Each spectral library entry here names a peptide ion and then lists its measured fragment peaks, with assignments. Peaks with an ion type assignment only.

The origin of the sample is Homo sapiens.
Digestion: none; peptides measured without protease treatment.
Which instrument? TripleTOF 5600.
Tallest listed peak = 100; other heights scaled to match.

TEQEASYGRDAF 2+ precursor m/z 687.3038
84.045	23	immonium E-H2O
101.071	17	immonium Q
213.089	18	b2-H2O
231.097	32	b2
565.272	36	y5
728.333	44	y6
815.360	100	y7
868.378	21	y8-H2O
886.401	61	y8
1015.440	85	y9
1125.488	92	y10-H2O
1143.491	17	y10
P(correct): 0.99